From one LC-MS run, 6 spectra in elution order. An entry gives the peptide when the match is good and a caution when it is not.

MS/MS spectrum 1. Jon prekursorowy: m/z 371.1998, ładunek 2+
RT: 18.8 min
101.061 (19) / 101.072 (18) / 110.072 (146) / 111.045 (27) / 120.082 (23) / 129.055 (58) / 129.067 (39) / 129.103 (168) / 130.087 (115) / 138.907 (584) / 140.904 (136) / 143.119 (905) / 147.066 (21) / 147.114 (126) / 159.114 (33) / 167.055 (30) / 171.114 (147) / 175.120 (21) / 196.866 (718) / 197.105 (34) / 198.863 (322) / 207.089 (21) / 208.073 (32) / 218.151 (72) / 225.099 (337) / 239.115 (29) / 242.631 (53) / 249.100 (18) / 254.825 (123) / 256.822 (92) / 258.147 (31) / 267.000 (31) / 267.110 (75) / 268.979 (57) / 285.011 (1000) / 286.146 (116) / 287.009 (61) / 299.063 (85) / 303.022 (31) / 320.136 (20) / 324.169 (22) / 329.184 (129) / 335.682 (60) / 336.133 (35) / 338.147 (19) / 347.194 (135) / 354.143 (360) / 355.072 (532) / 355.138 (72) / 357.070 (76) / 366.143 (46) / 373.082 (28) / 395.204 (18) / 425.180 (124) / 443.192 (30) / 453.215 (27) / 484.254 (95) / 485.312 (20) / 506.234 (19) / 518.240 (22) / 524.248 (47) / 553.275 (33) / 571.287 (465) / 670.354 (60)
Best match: AVSHEAK
Conf.: 0.99
Stretches of unproven order: none
Fragment annotation:
101.061 (19) ? / 101.072 (18) ? / 110.072 (146) Imm-H / 111.045 (27) ? / 120.082 (23) ? / 129.055 (58) ? / 129.067 (39) ? / 129.103 (168) y1-H2O / 130.087 (115) y1-NH3 / 138.907 (584) ? / 140.904 (136) ? / 143.119 (905) a2 / 147.066 (21) ? / 147.114 (126) y1 / 159.114 (33) ? / 167.055 (30) ? / 171.114 (147) b2 / 175.120 (21) ? / 196.866 (718) ? / 197.105 (34) ? / 198.863 (322) ? / 207.089 (21) ? / 208.073 (32) ? / 218.151 (72) y2 / 225.099 (337) ? / 239.115 (29) ? / 242.631 (53) y4^2+ / 249.100 (18) ? / 254.825 (123) ? / 256.822 (92) ? / 258.147 (31) b3 / 267.000 (31) ? / 267.110 (75) ? / 268.979 (57) ? / 285.011 (1000) ? / 286.146 (116) y5^2+ / 287.009 (61) ? / 299.063 (85) ? / 303.022 (31) ? / 320.136 (20) int(HEA-H2O) / 324.169 (22) int(VSH) / 329.184 (129) y3-H2O / 335.682 (60) y6^2+ / 336.133 (35) int(SHE-H2O) / 338.147 (19) int(HEA) / 347.194 (135) y3 / 354.143 (360) int(SHE) / 355.072 (532) ? / 355.138 (72) ? / 357.070 (76) ? / 366.143 (46) ? / 373.082 (28) ? / 395.204 (18) b4 / 425.180 (124) int(SHEA) / 443.192 (30) ? / 453.215 (27) int(VSHE) / 484.254 (95) y4 / 485.312 (20) ? / 506.234 (19) b5-H2O / 518.240 (22) ? / 524.248 (47) b5 / 553.275 (33) y5-H2O / 571.287 (465) y5 / 670.354 (60) y6

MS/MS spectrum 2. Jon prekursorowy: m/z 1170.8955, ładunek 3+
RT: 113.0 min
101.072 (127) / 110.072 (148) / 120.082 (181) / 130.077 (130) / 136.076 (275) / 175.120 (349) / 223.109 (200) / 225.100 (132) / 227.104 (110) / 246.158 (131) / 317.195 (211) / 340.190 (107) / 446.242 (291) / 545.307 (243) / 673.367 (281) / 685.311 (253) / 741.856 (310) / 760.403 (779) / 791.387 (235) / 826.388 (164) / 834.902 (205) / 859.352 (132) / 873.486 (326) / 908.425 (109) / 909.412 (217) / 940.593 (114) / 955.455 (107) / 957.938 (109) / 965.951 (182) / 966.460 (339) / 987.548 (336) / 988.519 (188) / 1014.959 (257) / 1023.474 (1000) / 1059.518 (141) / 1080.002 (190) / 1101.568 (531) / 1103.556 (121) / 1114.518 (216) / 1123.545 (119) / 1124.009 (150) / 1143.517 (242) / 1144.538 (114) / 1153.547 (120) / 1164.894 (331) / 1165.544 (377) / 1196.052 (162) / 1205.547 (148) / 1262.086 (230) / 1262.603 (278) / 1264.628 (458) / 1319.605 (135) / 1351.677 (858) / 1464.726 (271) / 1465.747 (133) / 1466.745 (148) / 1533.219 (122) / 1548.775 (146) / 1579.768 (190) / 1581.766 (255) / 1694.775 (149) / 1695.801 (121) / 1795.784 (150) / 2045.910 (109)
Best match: LDSYENHQRPELVSFDDISYNNLSQVEAAR isolated at M+1
Conf.: 0.99
Stretches of unproven order: L1-H7, Q8-R9, P10-E11
Fragment annotation:
101.072 (127) Imm-Q / 110.072 (148) Imm-H / 120.082 (181) Imm-F / 130.077 (130) ? / 136.076 (275) Imm-Y / 175.120 (349) y1 / 223.109 (200) ? / 225.100 (132) ? / 227.104 (110) int(PE) / 246.158 (131) y2 / 317.195 (211) y3 / 340.190 (107) int(PEL) / 446.242 (291) y4 / 545.307 (243) y5 / 673.367 (281) y6 / 685.311 (253) b11^2+ / 741.856 (310) b12^2+ / 760.403 (779) y7 / 791.387 (235) b13^2+ / 826.388 (164) b14-NH3^2+ / 834.902 (205) b14^2+ / 859.352 (132) b7 / 873.486 (326) y8 / 908.425 (109) b15^2+ / 909.412 (217) ? / 940.593 (114) ? / 955.455 (107) ? / 957.938 (109) ? / 965.951 (182) b16^2+ / 966.460 (339) b16^2+ isotope / 987.548 (336) ? / 988.519 (188) ? / 1014.959 (257) b17-NH3^2+ / 1023.474 (1000) b17^2+ / 1059.518 (141) ? / 1080.002 (190) b18^2+ / 1101.568 (531) y10 / 1103.556 (121) ? / 1114.518 (216) b19-H2O^2+ / 1123.545 (119) ? / 1124.009 (150) ? / 1143.517 (242) b9 / 1144.538 (114) ? / 1153.547 (120) ? / 1164.894 (331) parent-NH3^3+ / 1165.544 (377) ? / 1196.052 (162) b20-H2O^2+ / 1205.547 (148) ? / 1262.086 (230) b21^2+ / 1262.603 (278) ? / 1264.628 (458) y11 / 1319.605 (135) ? / 1351.677 (858) y12 / 1464.726 (271) y13 / 1465.747 (133) ? / 1466.745 (148) ? / 1533.219 (122) ? / 1548.775 (146) ? / 1579.768 (190) y14 / 1581.766 (255) b13 / 1694.775 (149) y15 / 1695.801 (121) ? / 1795.784 (150) ? / 2045.910 (109) b17

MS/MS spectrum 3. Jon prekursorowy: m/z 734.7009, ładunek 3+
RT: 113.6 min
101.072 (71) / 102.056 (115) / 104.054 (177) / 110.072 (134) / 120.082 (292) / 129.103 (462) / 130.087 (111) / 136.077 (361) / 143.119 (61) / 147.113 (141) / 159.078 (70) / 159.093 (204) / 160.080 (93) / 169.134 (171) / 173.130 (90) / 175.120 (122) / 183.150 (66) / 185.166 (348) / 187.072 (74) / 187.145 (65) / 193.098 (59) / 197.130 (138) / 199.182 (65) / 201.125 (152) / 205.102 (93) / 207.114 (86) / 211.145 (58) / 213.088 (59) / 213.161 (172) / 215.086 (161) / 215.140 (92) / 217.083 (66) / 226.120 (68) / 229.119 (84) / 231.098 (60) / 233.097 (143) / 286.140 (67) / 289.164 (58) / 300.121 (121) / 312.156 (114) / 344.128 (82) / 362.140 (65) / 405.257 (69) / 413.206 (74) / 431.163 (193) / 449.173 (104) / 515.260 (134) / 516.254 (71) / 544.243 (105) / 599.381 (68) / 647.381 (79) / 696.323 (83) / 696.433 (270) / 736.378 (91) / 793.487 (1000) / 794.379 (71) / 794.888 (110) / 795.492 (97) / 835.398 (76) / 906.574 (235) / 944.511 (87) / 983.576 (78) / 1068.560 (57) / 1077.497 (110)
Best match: LVGYVSAGTVEYLYSHAEDK isolated at M+1
Conf.: 0.40
Not ruled out: anything else (0.60)
Fragment annotation:
101.072 (71) ? / 102.056 (115) Imm-E / 104.054 (177) ? / 110.072 (134) Imm-H / 120.082 (292) ? / 129.103 (462) y1-H2O / 130.087 (111) y1-NH3 / 136.077 (361) Imm-Y / 143.119 (61) ? / 147.113 (141) y1 / 159.078 (70) ? / 159.093 (204) ? / 160.080 (93) ? / 169.134 (171) ? / 173.130 (90) ? / 175.120 (122) ? / 183.150 (66) ? / 185.166 (348) a2 / 187.072 (74) ? / 187.145 (65) ? / 193.098 (59) ? / 197.130 (138) ? / 199.182 (65) ? / 201.125 (152) ? / 205.102 (93) ? / 207.114 (86) ? / 211.145 (58) ? / 213.088 (59) ? / 213.161 (172) b2 / 215.086 (161) ? / 215.140 (92) ? / 217.083 (66) ? / 226.120 (68) ? / 229.119 (84) ? / 231.098 (60) ? / 233.097 (143) ? / 286.140 (67) ? / 289.164 (58) ? / 300.121 (121) ? / 312.156 (114) ? / 344.128 (82) ? / 362.140 (65) ? / 405.257 (69) ? / 413.206 (74) ? / 431.163 (193) ? / 449.173 (104) ? / 515.260 (134) ? / 516.254 (71) ? / 544.243 (105) ? / 599.381 (68) ? / 647.381 (79) ? / 696.323 (83) ? / 696.433 (270) ? / 736.378 (91) ? / 793.487 (1000) ? / 794.379 (71) ? / 794.888 (110) ? / 795.492 (97) ? / 835.398 (76) y15^2+ / 906.574 (235) ? / 944.511 (87) ? / 983.576 (78) ? / 1068.560 (57) ? / 1077.497 (110) ?

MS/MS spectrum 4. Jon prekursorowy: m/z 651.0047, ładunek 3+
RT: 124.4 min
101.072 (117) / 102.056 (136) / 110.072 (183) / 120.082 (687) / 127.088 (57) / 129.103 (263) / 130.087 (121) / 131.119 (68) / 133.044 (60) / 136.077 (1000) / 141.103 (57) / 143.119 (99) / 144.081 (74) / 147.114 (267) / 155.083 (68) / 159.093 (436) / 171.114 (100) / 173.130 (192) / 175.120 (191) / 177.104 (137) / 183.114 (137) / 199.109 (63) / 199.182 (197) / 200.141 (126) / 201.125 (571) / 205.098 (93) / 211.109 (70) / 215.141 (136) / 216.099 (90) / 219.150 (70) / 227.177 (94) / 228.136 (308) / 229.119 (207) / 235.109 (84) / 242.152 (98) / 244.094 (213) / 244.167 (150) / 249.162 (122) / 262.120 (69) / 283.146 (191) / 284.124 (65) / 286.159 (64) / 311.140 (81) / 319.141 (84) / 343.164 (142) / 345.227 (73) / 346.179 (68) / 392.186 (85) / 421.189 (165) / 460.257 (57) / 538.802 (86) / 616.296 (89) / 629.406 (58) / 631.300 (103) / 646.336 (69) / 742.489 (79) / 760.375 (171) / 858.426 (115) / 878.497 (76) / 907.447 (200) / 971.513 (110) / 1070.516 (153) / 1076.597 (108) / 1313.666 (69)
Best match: LNYFVGGEVINLGHFDR isolated at M+1
Conf.: 0.85
Not ruled out: anything else (0.15)
Stretches of unproven order: L1-N2, Y3-V5, G6-V9, N11-L12, G13-D16
Fragment annotation:
101.072 (117) ? / 102.056 (136) Imm-E / 110.072 (183) Imm-H / 120.082 (687) Imm-F / 127.088 (57) ? / 129.103 (263) ? / 130.087 (121) ? / 131.119 (68) ? / 133.044 (60) ? / 136.077 (1000) Imm-Y / 141.103 (57) ? / 143.119 (99) ? / 144.081 (74) ? / 147.114 (267) ? / 155.083 (68) ? / 159.093 (436) ? / 171.114 (100) ? / 173.130 (192) ? / 175.120 (191) y1 / 177.104 (137) ? / 183.114 (137) ? / 199.109 (63) ? / 199.182 (197) ? / 200.141 (126) a2 / 201.125 (571) ? / 205.098 (93) ? / 211.109 (70) b2-NH3 / 215.141 (136) ? / 216.099 (90) ? / 219.150 (70) ? / 227.177 (94) ? / 228.136 (308) b2 / 229.119 (207) ? / 235.109 (84) ? / 242.152 (98) ? / 244.094 (213) int(GGE) / 244.167 (150) ? / 249.162 (122) ? / 262.120 (69) ? / 283.146 (191) ? / 284.124 (65) ? / 286.159 (64) ? / 311.140 (81) ? / 319.141 (84) ? / 343.164 (142) int(VGGE) / 345.227 (73) ? / 346.179 (68) ? / 392.186 (85) ? / 421.189 (165) ? / 460.257 (57) ? / 538.802 (86) ? / 616.296 (89) ? / 629.406 (58) ? / 631.300 (103) y5 / 646.336 (69) ? / 742.489 (79) ? / 760.375 (171) ? / 858.426 (115) y7 / 878.497 (76) ? / 907.447 (200) ? / 971.513 (110) y8 / 1070.516 (153) ? / 1076.597 (108) ? / 1313.666 (69) y12

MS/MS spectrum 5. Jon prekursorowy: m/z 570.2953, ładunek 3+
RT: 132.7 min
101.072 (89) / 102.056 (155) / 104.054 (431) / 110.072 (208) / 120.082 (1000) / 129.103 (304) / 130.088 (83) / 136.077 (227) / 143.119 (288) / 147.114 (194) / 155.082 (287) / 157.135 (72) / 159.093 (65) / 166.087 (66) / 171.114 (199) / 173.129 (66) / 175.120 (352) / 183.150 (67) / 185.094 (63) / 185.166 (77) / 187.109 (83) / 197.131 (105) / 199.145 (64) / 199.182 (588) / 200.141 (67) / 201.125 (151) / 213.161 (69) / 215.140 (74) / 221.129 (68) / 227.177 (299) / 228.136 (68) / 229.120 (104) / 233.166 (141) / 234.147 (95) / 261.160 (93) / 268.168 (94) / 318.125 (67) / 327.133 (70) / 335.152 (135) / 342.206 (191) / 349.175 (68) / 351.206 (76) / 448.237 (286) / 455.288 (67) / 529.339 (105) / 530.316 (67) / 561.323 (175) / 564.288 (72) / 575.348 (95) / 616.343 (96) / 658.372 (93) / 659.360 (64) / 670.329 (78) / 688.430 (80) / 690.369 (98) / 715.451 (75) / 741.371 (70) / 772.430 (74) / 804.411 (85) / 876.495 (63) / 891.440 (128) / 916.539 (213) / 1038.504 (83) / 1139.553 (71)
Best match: GLMPGLTFSNELIC[Carbamidomethyl]R isolated at M+1
Conf.: 0.99
Stretches of unproven order: G1-L2, M3-L6
Fragment annotation:
101.072 (89) ? / 102.056 (155) Imm-E / 104.054 (431) Imm-M / 110.072 (208) ? / 120.082 (1000) Imm-F / 129.103 (304) ? / 130.088 (83) ? / 136.077 (227) ? / 143.119 (288) a2 / 147.114 (194) ? / 155.082 (287) ? / 157.135 (72) ? / 159.093 (65) ? / 166.087 (66) ? / 171.114 (199) b2 / 173.129 (66) ? / 175.120 (352) y1 / 183.150 (67) ? / 185.094 (63) ? / 185.166 (77) ? / 187.109 (83) ? / 197.131 (105) ? / 199.145 (64) ? / 199.182 (588) ? / 200.141 (67) ? / 201.125 (151) ? / 213.161 (69) ? / 215.140 (74) ? / 221.129 (68) ? / 227.177 (299) ? / 228.136 (68) ? / 229.120 (104) ? / 233.166 (141) ? / 234.147 (95) ? / 261.160 (93) ? / 268.168 (94) int(PGL) / 318.125 (67) y2-NH3 / 327.133 (70) ? / 335.152 (135) y2 / 342.206 (191) ? / 349.175 (68) ? / 351.206 (76) ? / 448.237 (286) y3 / 455.288 (67) ? / 529.339 (105) ? / 530.316 (67) ? / 561.323 (175) y4 / 564.288 (72) parent-NH3^3+ / 575.348 (95) ? / 616.343 (96) ? / 658.372 (93) ? / 659.360 (64) ? / 670.329 (78) ? / 688.430 (80) ? / 690.369 (98) y5 / 715.451 (75) ? / 741.371 (70) ? / 772.430 (74) ? / 804.411 (85) y6 / 876.495 (63) ? / 891.440 (128) y7 / 916.539 (213) ? / 1038.504 (83) y8 / 1139.553 (71) y9

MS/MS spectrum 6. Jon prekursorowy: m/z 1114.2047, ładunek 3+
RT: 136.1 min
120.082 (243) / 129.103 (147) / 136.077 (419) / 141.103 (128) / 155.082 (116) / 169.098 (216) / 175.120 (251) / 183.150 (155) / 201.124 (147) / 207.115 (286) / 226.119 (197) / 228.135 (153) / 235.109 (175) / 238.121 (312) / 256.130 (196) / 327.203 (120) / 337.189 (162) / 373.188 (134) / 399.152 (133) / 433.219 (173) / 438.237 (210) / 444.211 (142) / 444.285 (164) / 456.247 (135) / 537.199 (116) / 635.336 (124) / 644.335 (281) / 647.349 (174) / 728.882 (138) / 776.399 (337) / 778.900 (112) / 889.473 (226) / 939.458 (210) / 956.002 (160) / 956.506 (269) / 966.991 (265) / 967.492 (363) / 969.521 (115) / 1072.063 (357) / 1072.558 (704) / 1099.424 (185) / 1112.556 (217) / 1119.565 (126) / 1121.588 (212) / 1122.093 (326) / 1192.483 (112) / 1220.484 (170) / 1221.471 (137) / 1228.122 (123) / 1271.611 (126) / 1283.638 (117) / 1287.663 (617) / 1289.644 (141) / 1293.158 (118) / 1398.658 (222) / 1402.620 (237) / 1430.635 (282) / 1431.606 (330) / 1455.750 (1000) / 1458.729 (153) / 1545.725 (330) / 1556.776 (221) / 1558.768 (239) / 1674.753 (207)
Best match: no confident match

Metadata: Sample species: Candida albicans. Experimental condition: material: isolated mitochondria; extract: FASP trypsin digest. Digestion protease: trypsin. MS2 spectra: HCD, acquired on LTQ Orbitrap Elite.